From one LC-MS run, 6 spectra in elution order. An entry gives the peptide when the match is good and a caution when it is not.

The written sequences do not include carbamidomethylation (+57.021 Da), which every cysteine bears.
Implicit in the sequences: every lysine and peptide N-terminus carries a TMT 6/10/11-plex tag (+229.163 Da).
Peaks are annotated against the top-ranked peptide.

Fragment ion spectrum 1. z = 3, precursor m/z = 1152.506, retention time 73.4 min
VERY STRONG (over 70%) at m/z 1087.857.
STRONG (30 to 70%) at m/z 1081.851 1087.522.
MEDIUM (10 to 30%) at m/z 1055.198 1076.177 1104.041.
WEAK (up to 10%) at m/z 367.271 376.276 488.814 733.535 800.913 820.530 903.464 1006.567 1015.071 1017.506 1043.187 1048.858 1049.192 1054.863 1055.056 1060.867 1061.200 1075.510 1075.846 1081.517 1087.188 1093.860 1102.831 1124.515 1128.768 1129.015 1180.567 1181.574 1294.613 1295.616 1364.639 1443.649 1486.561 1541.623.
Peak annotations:
376.28,y1
733.54,y2
367.27,y2++
488.81,y4++
903.46,b6
1017.51,b7
1180.57,b8
1294.61,b9
1181.57,b8 iso1
1295.62,b9 iso1
Best candidate: TSEENINYNS[+79.9663]NNS[+79.9663]NENS[+79.9663]VQDKK (80%); alternatively anything else (20%)
Measured neutral mass: 3454.496 Da

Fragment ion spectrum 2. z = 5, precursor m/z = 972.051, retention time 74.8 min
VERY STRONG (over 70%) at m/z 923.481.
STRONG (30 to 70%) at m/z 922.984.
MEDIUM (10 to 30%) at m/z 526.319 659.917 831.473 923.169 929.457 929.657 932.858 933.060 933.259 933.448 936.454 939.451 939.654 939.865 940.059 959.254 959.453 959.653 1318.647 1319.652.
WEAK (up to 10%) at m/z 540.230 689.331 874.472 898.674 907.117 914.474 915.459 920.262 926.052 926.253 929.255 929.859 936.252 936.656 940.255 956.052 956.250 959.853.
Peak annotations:
659.92,y7++
831.47,y10++
689.33,b4
923.48,y12-H3PO4++
Best candidate: TENDENM[+15.9949]LNNNTIEHS[+79.9663]EEKDS[+79.9663]DNNDKPFINNK selected as M+1 (25%); alternatively TENDENM[+15.9949]LNNNT[+79.9663]IEHS[+79.9663]EEKDSDNNDKPFINNK selected as M+1 (15%); alternatively TENDENM[+15.9949]LNNNT[+79.9663]IEHSEEKDS[+79.9663]DNNDKPFINNK selected as M+1 (15%); alternatively anything else (45%)
Positional isomers that this scan does not fully resolve.
Measured neutral mass: 4855.219 Da (M+1 peak)

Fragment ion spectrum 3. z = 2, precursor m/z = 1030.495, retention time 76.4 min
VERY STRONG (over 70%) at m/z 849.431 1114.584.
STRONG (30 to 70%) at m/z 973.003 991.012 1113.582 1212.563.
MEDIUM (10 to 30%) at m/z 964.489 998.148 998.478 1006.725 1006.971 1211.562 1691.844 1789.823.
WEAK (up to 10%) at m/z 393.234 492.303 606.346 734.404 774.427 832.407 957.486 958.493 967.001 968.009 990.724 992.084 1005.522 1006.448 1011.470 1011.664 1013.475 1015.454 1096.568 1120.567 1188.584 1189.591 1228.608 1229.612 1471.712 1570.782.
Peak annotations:
774.43,y6
1211.56,y10
393.23,b1
492.30,b2
606.35,b3
734.40,b4
849.43,b5
1005.52,b7
957.49,y8-H3PO4
1113.58,y10-H3PO4
1228.61,y11-H3PO4
832.41,b5-NH3
1188.58,b9-H3PO4
1212.56,y10 iso1
Best candidate: YVNQN[+0.9840]GVNS[+79.9663]FQQVPR (90%)
Modifications: deamidation on N5 and phosphorylation on S9
Species: Plasmodium falciparum
Measured neutral mass: 2058.975 Da

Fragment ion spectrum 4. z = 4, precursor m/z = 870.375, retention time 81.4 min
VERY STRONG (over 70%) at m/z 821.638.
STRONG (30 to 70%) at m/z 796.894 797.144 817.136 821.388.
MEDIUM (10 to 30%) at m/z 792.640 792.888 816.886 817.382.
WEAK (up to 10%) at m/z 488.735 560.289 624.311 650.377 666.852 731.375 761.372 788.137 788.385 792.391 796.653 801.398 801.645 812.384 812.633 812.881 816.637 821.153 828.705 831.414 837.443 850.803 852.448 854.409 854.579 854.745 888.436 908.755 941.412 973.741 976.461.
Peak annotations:
624.31,y5
761.37,y6
976.46,y8
488.74,y8++
973.74,y21+++
560.29,b3
666.85,b7++
731.38,b8++
831.41,b10++
888.44,b11++
Best candidate: TNDHKYDEAENS[+79.9663]S[+79.9663]S[+79.9663]LLNTHNFTSR (80%); alternatively anything else (20%)
Measured neutral mass: 3477.471 Da

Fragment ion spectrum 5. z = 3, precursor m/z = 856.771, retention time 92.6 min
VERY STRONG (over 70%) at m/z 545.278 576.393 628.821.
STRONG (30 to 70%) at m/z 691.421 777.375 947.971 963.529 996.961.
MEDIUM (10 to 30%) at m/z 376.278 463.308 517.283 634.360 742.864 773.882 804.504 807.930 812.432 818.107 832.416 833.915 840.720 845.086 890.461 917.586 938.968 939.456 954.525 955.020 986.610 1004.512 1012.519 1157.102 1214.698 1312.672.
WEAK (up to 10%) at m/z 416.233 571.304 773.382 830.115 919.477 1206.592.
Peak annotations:
376.28,y1
463.31,y2
576.39,y3
691.42,y4
804.50,y5
917.59,y6
1312.67,y9
1012.52,y15++
416.23,b2
545.28,b3
571.30,b8++
628.82,b9++
742.86,b11++
939.46,b14++
996.96,b15++
986.61,y7-H3PO4
1214.70,y9-H3PO4
963.53,y15-H3PO4++
777.38,b12-H3PO4++
833.92,b13-H3PO4++
890.46,b14-H3PO4++
947.97,b15-H3PO4++
1004.51,b16-H3PO4++
517.28,a3
Best candidate: GEEPRITEDNNS[+79.9663]LLDISK (99%)
Modifications: phosphorylation on S12
Species: Plasmodium falciparum
Measured neutral mass: 2567.291 Da
Cleavage: one end was not made by the enzyme

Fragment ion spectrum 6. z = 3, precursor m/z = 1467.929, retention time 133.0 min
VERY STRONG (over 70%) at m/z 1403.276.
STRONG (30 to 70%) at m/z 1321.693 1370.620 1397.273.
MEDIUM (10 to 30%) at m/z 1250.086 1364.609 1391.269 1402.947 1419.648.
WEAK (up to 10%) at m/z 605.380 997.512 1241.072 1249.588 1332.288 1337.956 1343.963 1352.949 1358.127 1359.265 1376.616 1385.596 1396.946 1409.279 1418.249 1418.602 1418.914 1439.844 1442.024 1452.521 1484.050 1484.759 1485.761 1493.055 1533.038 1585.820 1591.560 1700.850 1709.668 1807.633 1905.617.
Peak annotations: none
Best candidate: unidentified
Measured neutral mass: 4400.765 Da

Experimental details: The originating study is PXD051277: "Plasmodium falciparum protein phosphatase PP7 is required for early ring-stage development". Sample source (organism): Plasmodium falciparum 3D7. The sample: strain: 3D7 DiCre PP7-HA:loxP; material: schizonts (saponin-lysed parasite pellet); medium: RPMI 1640 with Albumax II in human erythrocytes; extract: SMOAC phosphopeptide enrichment, basic reversed-phase fractionation; tmt channels: vehicle (DMSO) vs rapamycin-induced PP7 disruption, 5 each; fraction: fraction 4. enzyme=trypsin. Instrument: Orbitrap Eclipse; fragmentation: CID.